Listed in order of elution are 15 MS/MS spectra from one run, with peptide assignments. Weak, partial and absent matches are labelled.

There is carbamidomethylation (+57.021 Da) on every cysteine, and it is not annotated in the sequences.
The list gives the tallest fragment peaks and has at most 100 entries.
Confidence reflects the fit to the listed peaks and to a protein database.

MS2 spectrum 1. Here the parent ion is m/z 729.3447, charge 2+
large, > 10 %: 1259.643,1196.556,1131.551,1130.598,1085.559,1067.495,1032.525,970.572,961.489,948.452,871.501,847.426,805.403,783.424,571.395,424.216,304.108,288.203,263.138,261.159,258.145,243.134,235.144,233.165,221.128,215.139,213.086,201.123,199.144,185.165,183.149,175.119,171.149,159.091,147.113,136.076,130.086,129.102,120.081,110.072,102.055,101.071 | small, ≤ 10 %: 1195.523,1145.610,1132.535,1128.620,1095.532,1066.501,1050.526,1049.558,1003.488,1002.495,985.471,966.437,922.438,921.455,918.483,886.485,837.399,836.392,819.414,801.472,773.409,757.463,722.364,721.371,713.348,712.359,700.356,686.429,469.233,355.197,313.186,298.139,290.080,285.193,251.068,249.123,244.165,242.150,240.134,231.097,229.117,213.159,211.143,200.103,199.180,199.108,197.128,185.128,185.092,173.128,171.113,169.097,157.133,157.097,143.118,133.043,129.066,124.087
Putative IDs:
1) FLETEDWM(+15.99)IQK via the M+2 peak, probability 0.60
Peak assignments: 120.08 is Imm-F; 233.17 is a2; 129.10 is y1-H2O; 147.11 is y1; 261.16 is b2; 102.06 is Imm-E; 130.09 is y1-NH3; 101.07 is Imm-Q; 258.15 is y2-NH3; 1067.50 is y8 M+1; 159.09 is Imm-W; 721.37 is y5; 1066.50 is y8; 1195.52 is y9; 837.40 is y6 M+1; 836.39 is y6

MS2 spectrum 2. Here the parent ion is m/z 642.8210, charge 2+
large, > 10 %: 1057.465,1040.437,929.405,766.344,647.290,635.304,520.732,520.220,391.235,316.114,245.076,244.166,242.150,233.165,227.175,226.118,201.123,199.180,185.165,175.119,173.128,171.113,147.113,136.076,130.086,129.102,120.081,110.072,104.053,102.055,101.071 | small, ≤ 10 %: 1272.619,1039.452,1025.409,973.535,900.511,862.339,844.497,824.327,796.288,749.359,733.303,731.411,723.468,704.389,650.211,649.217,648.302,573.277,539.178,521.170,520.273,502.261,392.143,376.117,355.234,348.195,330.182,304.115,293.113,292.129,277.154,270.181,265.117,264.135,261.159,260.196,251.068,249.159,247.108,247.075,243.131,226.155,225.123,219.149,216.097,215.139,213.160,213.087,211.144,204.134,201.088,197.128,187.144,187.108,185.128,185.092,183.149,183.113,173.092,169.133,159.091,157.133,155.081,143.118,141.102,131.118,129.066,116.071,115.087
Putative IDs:
1) LIQYMDEFPK via the M+1 peak, probability 0.99
PTMs: none
Bonds covered: 8 of 9
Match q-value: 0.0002
Peak assignments: 199.18 is a2; 120.08 is Imm-F; 244.17 is y2; 136.08 is Imm-Y; 129.10 is y1-H2O; 101.07 is Imm-Q; 227.18 is b2; 147.11 is y1; 929.41 is y7; 766.34 is y6; 635.30 is y5; 391.24 is y3; 1057.47 is y8; 1040.44 is y8-NH3; 242.15 is int IQ; 130.09 is y1-NH3; 104.05 is Imm-M; 102.06 is Imm-E; 245.08 is int DE; 226.16 is y2-H2O; 355.23 is b3; 1039.45 is y8-H2O; 376.12 is int MDE; 292.13 is int QY; 520.27 is y4; 264.14 is int QY-CO; 502.26 is y4-H2O; 539.18 is int YMDE; 392.14 is int DEF; 247.08 is int MD

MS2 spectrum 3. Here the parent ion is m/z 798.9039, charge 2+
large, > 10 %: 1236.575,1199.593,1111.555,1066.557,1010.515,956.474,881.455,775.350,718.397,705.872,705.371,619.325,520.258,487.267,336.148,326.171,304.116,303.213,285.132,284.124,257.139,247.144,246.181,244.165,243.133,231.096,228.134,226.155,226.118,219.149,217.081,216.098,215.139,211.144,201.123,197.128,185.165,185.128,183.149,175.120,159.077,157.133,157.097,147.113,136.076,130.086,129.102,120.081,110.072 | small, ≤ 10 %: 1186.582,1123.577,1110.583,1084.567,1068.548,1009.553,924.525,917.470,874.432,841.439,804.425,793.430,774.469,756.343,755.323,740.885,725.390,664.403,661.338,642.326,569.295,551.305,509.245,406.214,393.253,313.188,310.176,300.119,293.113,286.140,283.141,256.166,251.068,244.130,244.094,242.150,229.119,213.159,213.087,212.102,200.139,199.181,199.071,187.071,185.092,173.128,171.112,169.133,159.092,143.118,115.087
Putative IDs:
1) DAPIDKDGYLDFVK via the M+1 peak, probability 0.99
PTMs: none
Bonds covered: 10 of 13
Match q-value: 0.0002
Peak assignments: 129.10 is y1-H2O; 120.08 is Imm-F; 136.08 is Imm-Y; 147.11 is y1; 705.87 is y12++ M+1; 705.37 is y12++; 130.09 is y1-NH3; 326.17 is int PID; 1199.59 is y10; 246.18 is y2; 284.12 is b3; 956.47 is y8; 1066.56 is y9-H2O; 159.08 is a2; 393.25 is y3; 1084.57 is y9; 841.44 is y7; 187.07 is b2; 569.30 is int PIDKD; 740.89 is y13++

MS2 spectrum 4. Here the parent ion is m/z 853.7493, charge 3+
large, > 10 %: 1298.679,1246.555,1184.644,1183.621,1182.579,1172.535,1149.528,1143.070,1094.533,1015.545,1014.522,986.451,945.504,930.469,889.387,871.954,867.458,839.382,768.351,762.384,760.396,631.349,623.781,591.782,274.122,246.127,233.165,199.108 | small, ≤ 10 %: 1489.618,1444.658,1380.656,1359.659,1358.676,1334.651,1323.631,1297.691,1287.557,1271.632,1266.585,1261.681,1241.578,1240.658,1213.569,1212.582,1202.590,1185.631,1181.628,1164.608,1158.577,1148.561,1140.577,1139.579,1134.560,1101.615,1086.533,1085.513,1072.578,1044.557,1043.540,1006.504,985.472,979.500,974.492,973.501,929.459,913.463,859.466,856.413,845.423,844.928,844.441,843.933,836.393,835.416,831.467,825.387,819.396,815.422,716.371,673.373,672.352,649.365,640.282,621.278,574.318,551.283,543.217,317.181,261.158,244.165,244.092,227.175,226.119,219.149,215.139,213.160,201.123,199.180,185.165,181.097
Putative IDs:
1) CLPCAVDIRDENAVNSAVQEAVK via the M+1 peak, probability 0.99
PTMs: only the fixed ones
Bonds covered: 12 of 22
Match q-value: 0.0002
Peak assignments: 246.13 is a2; 1143.07 is y21++; 591.78 is b10-H2O++; 945.50 is y9; 1014.52 is y19++; 871.95 is y16++; 1094.53 is y20++; 274.12 is b2; 929.46 is y17++; 1044.56 is y10; 1085.51 is b9; 1134.56 is y21-NH3++; 815.42 is y15++; 1358.68 is y13; 574.32 is y5; 831.47 is y8

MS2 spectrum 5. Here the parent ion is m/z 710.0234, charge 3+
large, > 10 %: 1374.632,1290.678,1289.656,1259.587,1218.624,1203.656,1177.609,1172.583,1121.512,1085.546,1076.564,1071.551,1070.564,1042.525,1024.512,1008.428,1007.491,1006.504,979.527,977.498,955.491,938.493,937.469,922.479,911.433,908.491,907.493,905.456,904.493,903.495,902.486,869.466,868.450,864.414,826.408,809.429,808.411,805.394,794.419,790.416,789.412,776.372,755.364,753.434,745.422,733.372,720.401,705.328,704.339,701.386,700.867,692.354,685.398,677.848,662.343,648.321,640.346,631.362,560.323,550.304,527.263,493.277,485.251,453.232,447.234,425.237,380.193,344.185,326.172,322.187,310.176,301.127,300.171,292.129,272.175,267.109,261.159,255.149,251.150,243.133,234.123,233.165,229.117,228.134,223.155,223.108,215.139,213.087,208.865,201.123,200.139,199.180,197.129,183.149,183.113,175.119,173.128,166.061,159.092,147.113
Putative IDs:
1) LHELFIDSSYQYALHYK via the M+1 peak, probability 0.99
PTMs: none
Bonds covered: 16 of 16
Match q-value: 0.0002
Peak assignments: 794.42 is y6; 251.15 is b2; 640.35 is b5; 447.23 is y3; 380.19 is b3; 905.46 is y7-NH3; 631.36 is y5; 922.48 is y7; 147.11 is y1; 1085.55 is y8; 868.45 is b7; 753.43 is b6; 310.18 is y2; 1024.51 is b9-H2O; 493.28 is b4; 560.32 is y4; 1374.63 is y11; 1042.53 is b9; 223.16 is a2; 485.25 is int YALH; 453.23 is y7-NH3++; 955.49 is b8; 1172.58 is y9; 322.19 is int ALH; 937.47 is b8-H2O; 527.26 is int HELF; 1007.49 is y16++

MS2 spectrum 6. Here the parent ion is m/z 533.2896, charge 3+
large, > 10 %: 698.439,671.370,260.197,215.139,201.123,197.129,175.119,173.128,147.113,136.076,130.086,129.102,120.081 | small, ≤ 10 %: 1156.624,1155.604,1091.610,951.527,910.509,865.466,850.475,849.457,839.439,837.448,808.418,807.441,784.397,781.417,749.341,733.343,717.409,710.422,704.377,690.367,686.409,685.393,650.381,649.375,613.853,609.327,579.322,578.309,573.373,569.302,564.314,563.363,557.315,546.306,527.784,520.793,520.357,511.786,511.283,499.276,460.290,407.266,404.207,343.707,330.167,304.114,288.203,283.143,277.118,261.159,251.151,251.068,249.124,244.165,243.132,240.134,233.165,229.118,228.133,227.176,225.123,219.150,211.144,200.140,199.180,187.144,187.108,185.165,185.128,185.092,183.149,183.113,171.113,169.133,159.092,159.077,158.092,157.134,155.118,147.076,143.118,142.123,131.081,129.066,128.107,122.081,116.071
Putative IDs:
1) KALEGASRPSGAPDLK via the M+1 peak, probability 0.65
Peak assignments: 129.10 is y1-H2O; 147.11 is y1; 130.09 is y1-NH3; 260.20 is y2; 578.31 is y12++; 1155.60 is y12; 200.14 is b2; 499.28 is b10++; 569.30 is y12-H2O++; 183.11 is b2-NH3; 910.51 is b9; 527.78 is b11++; 690.37 is y14-H2O++

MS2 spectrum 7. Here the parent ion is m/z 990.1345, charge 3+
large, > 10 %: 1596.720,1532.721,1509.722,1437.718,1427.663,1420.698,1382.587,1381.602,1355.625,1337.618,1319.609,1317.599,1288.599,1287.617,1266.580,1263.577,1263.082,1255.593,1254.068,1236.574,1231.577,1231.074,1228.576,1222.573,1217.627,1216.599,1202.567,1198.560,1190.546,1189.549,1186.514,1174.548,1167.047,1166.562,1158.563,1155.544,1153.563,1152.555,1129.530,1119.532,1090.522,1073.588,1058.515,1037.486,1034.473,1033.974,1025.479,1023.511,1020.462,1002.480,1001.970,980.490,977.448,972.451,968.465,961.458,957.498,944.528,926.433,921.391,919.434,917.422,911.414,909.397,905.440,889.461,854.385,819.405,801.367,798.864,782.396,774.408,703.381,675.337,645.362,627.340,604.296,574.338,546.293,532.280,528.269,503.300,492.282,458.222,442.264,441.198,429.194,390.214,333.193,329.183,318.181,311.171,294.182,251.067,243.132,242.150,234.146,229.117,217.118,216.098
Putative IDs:
1) ISQLESELNDLQSKDM(+15.99)VDSDEALGWK via the M+2 peak, probability 0.99
PTMs: oxidation on M16
Bonds covered: 17 of 25
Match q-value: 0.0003
From protein: Uncharacterized protein (pdam_00001018, A0A3M6T619)
Peak assignments: 311.17 is b3-H2O; 1198.56 is y21++; 1263.58 is y22++ M+1; 329.18 is b3; 905.44 is y8; 390.21 is y3; 1020.46 is y9; 1034.47 is y18++ M+1; 1319.61 is y23++; 1090.52 is y19++; 1263.08 is y22++; 1231.58 is y22-CH4SO++ M+1; 1381.60 is y12; 703.38 is y6; 1119.53 is y10; 1033.97 is y18++; 458.22 is int SQLE; 442.26 is b4; 1317.60 is b24++; 1287.62 is y23-CH4SO++; 1596.72 is y14; 1002.48 is y18-CH4SO++ M+1; 503.30 is y4; 1254.07 is y22-H2O++; 1129.53 is b10; 1058.52 is y19-CH4SO++; 1532.72 is y14-CH4SO; 798.86 is y14++; 333.19 is y2; 1202.57 is y11-CH4SO; 242.15 is int ALG; 919.43 is y16++; 1266.58 is y11; 854.39 is y15-NH3++; 1231.07 is y22-CH4SO++; 801.37 is y7-NH3; 1001.97 is y18-CH4SO++; 574.34 is y5; 1189.55 is y21-H2O++

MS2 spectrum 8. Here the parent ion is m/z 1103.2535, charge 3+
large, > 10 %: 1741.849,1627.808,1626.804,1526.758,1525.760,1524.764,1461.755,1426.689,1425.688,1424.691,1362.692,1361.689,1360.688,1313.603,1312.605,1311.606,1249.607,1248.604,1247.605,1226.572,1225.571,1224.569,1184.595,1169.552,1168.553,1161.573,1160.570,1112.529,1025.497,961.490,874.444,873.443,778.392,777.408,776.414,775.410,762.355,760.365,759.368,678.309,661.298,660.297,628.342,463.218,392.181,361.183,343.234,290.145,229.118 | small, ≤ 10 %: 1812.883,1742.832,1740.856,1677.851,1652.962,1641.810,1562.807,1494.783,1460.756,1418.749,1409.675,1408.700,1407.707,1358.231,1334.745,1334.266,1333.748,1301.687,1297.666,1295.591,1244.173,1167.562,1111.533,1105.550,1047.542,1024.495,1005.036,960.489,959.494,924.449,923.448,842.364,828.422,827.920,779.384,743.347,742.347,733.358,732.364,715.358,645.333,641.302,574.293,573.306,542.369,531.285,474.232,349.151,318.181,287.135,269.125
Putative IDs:
1) AFVSSVLDGSLKPHLLSQEIPEDWDAKPVK via the M+2 peak, probability 0.90
PTMs: none
Bonds covered: 9 of 29
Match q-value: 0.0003
Peak assignments: 1184.60 is y10; 343.23 is y3; 1408.70 is y12-H2O; 1358.23 is y24++; 542.37 is y5; 1167.56 is y10-NH3; 1409.68 is y12-NH3; 573.31 is b6-H2O; 1005.04 is b19++; 1244.17 is y22++; 1301.69 is b13; 1641.81 is y14; 1297.67 is y11; 318.18 is b3; 474.23 is b5-H2O; 1494.78 is y27++

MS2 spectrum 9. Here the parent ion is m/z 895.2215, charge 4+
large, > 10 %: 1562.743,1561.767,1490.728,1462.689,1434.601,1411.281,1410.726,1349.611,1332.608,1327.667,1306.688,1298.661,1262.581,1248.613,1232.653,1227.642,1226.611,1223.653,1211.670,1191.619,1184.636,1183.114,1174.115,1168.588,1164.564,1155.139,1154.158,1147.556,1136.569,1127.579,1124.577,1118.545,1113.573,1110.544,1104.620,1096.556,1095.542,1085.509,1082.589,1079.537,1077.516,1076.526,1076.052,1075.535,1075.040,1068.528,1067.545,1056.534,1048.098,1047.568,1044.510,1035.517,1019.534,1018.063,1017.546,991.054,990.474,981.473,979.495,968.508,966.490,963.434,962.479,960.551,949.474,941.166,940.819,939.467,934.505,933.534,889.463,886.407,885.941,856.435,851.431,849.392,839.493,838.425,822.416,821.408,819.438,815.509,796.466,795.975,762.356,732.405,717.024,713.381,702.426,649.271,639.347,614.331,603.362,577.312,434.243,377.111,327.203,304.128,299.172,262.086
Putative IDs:
1) KKAPEIEPYKPPVISLENEDSVFFSEPFAIR via the M+1 peak, probability 0.75
2) KKAPEIEPYKPPVISLEN(+0.98)EDSVFFSEPFAIR, probability 0.15
Deamidation and a 13C precursor both add about 1 Da.
From protein: Calnexin (pdam_00007231, A0A3M6US49)
Peak assignments (first sequence): 966.49 is y8; 1113.57 is y9; 819.44 is y7; 603.36 is y5; 1174.12 is b21-H2O++; 796.47 is b7; 1232.65 is b22++; 732.41 is y6; 1183.11 is b21++; 960.55 is b17++; 1223.65 is b22-H2O++; 1096.56 is y9-NH3; 839.49 is b15++; 795.98 is b14++; 949.47 is y8-NH3; 1095.54 is y9-H2O

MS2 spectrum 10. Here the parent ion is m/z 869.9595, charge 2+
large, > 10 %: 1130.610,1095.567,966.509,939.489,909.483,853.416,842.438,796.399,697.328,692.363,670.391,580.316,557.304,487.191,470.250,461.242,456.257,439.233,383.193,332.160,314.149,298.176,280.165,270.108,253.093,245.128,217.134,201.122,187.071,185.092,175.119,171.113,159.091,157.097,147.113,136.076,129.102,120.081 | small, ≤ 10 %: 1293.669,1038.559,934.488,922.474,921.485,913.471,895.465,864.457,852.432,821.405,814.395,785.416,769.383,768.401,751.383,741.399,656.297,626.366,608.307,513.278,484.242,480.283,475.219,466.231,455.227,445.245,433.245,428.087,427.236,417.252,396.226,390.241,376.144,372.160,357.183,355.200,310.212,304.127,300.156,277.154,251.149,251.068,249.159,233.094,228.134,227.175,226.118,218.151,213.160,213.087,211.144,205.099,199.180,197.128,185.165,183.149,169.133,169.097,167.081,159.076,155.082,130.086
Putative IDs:
1) FPSLYPVLEPDYVAK via the M+1 peak, probability 0.99
PTMs: none
Bonds covered: 10 of 14
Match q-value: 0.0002
Peak assignments: 120.08 is Imm-F; 1130.61 is y10; 136.08 is Imm-Y; 692.36 is y6; 129.10 is y1-H2O; 298.18 is int PSL; 580.32 is a5; 332.16 is b3; 280.17 is int PSL-H2O; 461.24 is int PSLY; 245.13 is b2; 147.11 is y1; 314.15 is b3-H2O; 201.12 is y2-NH3; 217.13 is a2; 1293.67 is y11; 480.28 is y4; 427.24 is b4-H2O; 934.49 is y8; 417.25 is a4; 445.25 is b4; 821.41 is y7; 608.31 is b5; 310.21 is int PVL; 218.15 is y2; 130.09 is y1-NH3; 475.22 is int PDYV

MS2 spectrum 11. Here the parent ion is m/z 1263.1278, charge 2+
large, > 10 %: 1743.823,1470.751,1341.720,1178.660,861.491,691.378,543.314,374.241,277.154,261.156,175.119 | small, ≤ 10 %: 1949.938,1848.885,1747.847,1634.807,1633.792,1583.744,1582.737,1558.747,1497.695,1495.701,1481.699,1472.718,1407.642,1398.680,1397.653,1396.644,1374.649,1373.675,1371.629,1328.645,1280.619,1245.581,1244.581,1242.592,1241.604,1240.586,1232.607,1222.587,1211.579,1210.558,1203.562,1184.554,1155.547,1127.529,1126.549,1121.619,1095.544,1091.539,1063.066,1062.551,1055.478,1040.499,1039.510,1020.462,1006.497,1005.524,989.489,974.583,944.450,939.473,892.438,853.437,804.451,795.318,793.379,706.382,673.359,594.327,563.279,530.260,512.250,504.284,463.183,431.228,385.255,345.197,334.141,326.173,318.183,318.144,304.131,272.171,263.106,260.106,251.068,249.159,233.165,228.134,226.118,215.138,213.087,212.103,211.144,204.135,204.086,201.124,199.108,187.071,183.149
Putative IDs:
1) LYVTTSLYSVWDNQFYPDLAK via the M+2 peak, probability 0.90
PTMs: none
Bonds covered: 9 of 20
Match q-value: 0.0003
Peak assignments: 543.31 is y5; 277.15 is b2; 1397.65 is y11 M+1; 1396.64 is y11; 1583.74 is y13 M+1; 706.38 is y6; 1582.74 is y13; 249.16 is a2; 1095.54 is y9; 1210.56 is y10; 201.12 is y2-NH3; 1495.70 is y12; 853.44 is y7

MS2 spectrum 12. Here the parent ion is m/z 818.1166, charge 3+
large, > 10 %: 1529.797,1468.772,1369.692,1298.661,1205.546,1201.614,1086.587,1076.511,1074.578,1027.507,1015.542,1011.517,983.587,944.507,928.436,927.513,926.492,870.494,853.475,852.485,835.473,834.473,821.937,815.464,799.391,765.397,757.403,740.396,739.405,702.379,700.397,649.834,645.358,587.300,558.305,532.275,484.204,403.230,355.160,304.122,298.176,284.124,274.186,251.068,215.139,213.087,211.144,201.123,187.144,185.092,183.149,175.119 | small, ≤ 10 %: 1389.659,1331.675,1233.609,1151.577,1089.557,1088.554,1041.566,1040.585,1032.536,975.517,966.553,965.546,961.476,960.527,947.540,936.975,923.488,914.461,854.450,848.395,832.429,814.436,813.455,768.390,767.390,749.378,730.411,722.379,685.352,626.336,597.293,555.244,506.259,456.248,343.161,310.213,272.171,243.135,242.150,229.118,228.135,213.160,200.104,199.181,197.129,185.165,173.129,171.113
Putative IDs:
1) ITTVLDNLIVAPDAAELGLEEVR via the M+1 peak, probability 0.99
PTMs: none
Bonds covered: 17 of 22
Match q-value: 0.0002
Peak assignments: 702.38 is y6; 1298.66 is y12; 815.46 is y7; 284.12 is int APD; 944.51 is y8; 213.09 is int PD; 870.49 is b8; 1015.54 is y9; 175.12 is y1; 1086.59 is y10; 649.83 is y12++; 1369.69 is y13; 1201.61 is y11; 484.20 is int PDAAE; 355.16 is int APDA; 645.36 is y5; 532.28 is y4; 852.49 is b8-H2O; 274.19 is y2; 1468.77 is y14; 853.48 is b8-NH3; 757.40 is b7; 215.14 is b2; 739.41 is b7-H2O; 185.09 is int PD-CO; 201.12 is int TV; 983.59 is b9; 926.49 is y8-H2O; 187.14 is a2; 403.23 is y3; 298.18 is b3-H2O; 685.35 is y13++; 456.25 is int LDNL; 197.13 is b2-H2O; 966.55 is b9-NH3; 343.16 is int LDN; 173.13 is int TV-CO; 597.29 is int PDAAEL; 228.14 is int NL; 243.14 is int EL; 171.11 is int VA; 229.12 is int LD; 185.17 is int VL-CO; 213.16 is int VL

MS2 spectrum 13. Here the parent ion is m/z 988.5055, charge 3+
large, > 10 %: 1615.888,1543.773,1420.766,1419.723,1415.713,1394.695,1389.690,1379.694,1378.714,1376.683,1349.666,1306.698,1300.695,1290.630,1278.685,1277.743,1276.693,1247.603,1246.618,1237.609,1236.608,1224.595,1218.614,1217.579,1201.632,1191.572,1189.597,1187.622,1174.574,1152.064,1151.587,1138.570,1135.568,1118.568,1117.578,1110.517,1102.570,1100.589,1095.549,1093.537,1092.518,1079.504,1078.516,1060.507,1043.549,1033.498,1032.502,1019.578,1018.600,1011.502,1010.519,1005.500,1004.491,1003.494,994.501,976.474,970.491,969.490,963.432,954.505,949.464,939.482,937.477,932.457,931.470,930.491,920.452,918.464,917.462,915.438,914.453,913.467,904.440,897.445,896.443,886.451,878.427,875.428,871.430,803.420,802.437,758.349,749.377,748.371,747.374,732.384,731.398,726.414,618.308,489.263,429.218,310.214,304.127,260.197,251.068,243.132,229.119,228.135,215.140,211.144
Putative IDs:
1) AAQSLSELDYLVQGADLSGIQAIENDLK via the M+2 peak, probability 0.60
2) AAQSLSELDYLVQ(+0.98)GADLSGIQAIENDLK via the M+1 peak, probability 0.40
Deamidation and a 13C precursor both add about 1 Da.
From protein: Conserved oligomeric Golgi complex subunit 5 (PMEA_00005026, A0AAU9WEC4)
Peak assignments (first sequence): 1187.62 is y11; 1100.59 is y10; 930.49 is y8; 618.31 is y5; 802.44 is y7; 731.40 is y6; 1078.52 is b10; 1237.61 is y23-NH3++; 915.44 is b9; 913.47 is y8-NH3; 1543.77 is y15; 1060.51 is b10-H2O; 1174.57 is b11-NH3; 1415.71 is y13; 260.20 is y2; 1191.57 is b11; 1300.70 is y12; 489.26 is y4; 897.45 is b9-H2O

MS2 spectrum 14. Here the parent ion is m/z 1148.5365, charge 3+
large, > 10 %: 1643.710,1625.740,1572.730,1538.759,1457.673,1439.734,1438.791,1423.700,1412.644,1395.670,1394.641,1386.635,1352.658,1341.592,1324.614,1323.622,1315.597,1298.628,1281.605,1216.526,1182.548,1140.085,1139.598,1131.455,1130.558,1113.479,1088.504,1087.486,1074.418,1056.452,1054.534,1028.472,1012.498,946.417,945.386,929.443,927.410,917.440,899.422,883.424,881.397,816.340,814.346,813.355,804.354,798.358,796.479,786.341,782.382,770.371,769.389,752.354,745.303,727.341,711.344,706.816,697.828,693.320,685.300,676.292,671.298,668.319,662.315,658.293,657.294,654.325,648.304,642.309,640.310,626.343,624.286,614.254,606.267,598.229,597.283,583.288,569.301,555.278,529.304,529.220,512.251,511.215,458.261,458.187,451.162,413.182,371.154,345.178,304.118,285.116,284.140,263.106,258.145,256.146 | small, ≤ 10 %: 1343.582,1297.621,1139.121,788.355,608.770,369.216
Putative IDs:
1) TYGATQNDHVIDTSQLTPSSETVVTFDDEDR via the M+2 peak, probability 0.15
2) GVM(+15.99)VLGCGPYHIGSSVEFDWCAVSCIRTLR via the M+1 peak, probability 0.15
More than one sequence is compatible with the scan.
Peak assignments (first sequence): 1315.60 is b12; 706.82 is y12++; 658.29 is b12++; 1087.49 is b10; 1412.64 is y12; 1323.62 is b25++; 1182.55 is b11-H2O; 752.35 is b14++; 1625.74 is b30-NH3++

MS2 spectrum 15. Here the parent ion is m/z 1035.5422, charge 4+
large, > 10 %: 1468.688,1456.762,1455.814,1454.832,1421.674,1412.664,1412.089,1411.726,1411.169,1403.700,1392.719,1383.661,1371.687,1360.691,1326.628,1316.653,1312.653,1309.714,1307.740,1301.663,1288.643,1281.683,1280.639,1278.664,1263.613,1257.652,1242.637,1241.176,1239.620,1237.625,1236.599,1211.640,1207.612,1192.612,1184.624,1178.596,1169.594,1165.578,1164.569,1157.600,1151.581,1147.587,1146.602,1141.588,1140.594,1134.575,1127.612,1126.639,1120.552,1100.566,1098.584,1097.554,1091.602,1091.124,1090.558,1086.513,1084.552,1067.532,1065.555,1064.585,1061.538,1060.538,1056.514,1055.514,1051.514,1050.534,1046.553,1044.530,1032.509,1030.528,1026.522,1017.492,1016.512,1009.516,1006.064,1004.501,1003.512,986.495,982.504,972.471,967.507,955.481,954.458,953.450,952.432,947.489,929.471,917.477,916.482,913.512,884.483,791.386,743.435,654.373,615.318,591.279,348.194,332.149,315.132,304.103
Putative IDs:
1) IAYLNGLDSPIAGADGQNDAGLSVGSLLFPLFSKYQTVPK via the M+2 peak, probability 0.75
2) IAYLNGLDSPIAGADGQ(+0.98)NDAGLSVGSLLFPLFSKYQTVPK via the M+1 peak, probability 0.10
3) IAYLNGLDSPIAGADGQN(+0.98)DAGLSVGSLLFPLFSKYQTVPK via the M+1 peak, probability 0.05
Deamidation and a 13C precursor both add about 1 Da.
From protein: Choloylglycine hydrolase/NAAA C-terminal domain-containing protein (PMEA_00025238, A0AAU9XLW7)
Peak assignments (first sequence): 1307.74 is y11; 1454.83 is y12; 947.49 is b9; 929.47 is b9-H2O; 1211.64 is b12-NH3; 1157.60 is b11; 1026.52 is b10-H2O; 348.19 is b3; 654.37 is y11++; 1044.53 is b10; 1006.06 is y18++; 1141.59 is b11-NH3 M+1; 615.32 is b6-NH3; 1140.59 is b11-NH3; 315.13 is int AGAD; 1126.64 is y21++; 1030.53 is p-H2O++++; 1091.12 is y20++; 1241.18 is y23++

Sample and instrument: Sample origin: Pocillopora acuta. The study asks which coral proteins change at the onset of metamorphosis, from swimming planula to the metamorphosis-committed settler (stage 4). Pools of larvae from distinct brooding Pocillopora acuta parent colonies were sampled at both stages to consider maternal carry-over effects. Sample conditions: material: whole larvae (pool of 10); time: stage 4 settler. Proteins were digested with trypsin. The mass spectrometer used was Q Exactive HF, with HCD as the fragmentation method.